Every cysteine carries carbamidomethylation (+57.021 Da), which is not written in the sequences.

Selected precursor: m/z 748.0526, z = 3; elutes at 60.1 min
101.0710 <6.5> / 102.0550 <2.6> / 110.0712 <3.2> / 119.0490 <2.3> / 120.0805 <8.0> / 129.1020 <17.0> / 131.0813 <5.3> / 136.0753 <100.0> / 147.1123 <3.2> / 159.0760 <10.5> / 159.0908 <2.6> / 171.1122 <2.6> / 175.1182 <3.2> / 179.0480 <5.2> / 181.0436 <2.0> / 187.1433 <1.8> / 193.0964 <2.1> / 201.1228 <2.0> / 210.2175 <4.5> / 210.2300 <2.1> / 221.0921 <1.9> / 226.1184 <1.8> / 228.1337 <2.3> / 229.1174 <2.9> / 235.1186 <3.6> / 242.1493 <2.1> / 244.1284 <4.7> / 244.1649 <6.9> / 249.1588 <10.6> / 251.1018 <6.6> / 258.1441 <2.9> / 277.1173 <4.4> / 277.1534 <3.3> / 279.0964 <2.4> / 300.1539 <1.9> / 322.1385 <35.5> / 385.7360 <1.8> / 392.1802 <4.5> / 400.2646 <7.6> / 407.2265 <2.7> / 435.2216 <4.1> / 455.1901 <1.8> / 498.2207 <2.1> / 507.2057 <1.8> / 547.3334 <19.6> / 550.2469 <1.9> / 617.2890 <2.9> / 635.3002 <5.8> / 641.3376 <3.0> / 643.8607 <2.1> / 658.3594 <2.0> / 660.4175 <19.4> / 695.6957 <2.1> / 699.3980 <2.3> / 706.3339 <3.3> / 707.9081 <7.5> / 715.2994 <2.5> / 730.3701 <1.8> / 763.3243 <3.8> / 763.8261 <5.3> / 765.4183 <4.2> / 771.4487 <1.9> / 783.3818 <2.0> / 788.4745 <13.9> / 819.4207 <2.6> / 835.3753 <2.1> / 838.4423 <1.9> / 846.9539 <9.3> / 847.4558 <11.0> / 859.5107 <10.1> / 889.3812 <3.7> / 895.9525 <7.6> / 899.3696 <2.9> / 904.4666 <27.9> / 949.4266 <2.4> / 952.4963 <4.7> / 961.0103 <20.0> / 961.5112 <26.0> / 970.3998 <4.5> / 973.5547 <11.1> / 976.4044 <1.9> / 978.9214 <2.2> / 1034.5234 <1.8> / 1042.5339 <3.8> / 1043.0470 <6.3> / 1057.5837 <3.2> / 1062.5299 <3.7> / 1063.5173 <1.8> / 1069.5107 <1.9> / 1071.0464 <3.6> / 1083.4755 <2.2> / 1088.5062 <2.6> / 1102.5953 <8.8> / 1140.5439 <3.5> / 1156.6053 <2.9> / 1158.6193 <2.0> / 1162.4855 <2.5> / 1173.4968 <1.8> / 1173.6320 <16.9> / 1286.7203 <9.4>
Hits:
1. TGYIDYDKLAENAQLFRPK, probability 0.99
Formula: C102H156N26O31; Theoretical neutral mass: 2241.1430 Da; Precursor mass error: -3.1 ppm; Share of listed intensity explained: 80%; Cleavages seen: 18 of 18; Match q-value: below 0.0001; Observed mass: 2241.136 Da; Order taken from the database: none
Marked peaks: 101.0710 is imm(Q) | 102.0550 is imm(E) | 120.0805 is imm(F) | 129.1020 is y1-H2O+ | 131.0813 is a2+ | 136.0753 is imm(Y) | 147.1123 is y1+ | 159.0760 is b2+ | 193.0964 is internal-GY-CO | 201.1228 is internal-ID-CO | 221.0921 is internal-GY | 229.1174 is internal-ID | 242.1493 is internal-QL | 244.1284 is internal-DK | 244.1649 is y2+ | 249.1588 is internal-YI-CO | 251.1018 is internal-DY-CO | 277.1534 is internal-YI | 279.0964 is internal-DY | 322.1385 is b3+ | 392.1802 is internal-YID | 400.2646 is y3+ | 407.2265 is a4+ | 435.2216 is b4+ | 507.2057 is internal-IDYD | 547.3334 is y4+ | 550.2469 is b5+ | 635.3002 is b11++ | 643.8607 is y11++ | 660.4175 is y5+ | 699.3980 is y12-NH3++ | 707.9081 is y12++ | 765.4183 is y13++ | 771.4487 is y6-NH3+ | 788.4745 is y6+ | 838.4423 is y14-NH3++ | 846.9539 is y14++ | 847.4558 is y14++ isotope | 859.5107 is y7+ | 895.9525 is y15-NH3++ | 904.4666 is y15++ | 952.4963 is y16-NH3++ | 961.0103 is y16++ | 961.5112 is y16++ isotope | 973.5547 is y8+ | 1042.5339 is y17++ | 1062.5299 is y18-NH3++ | 1069.5107 is b9+ | 1071.0464 is y18++ | 1102.5953 is y9+ | 1140.5439 is b10+ | 1156.6053 is y10-NH3+ | 1173.6320 is y10+ | 1286.7203 is y11+

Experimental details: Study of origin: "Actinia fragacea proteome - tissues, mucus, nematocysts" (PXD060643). organism=Actinia fragacea. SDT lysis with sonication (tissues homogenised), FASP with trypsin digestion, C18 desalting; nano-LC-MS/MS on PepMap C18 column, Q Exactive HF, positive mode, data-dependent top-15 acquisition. The peptides result from digestion with trypsin. Source instrument: Q Exactive HF.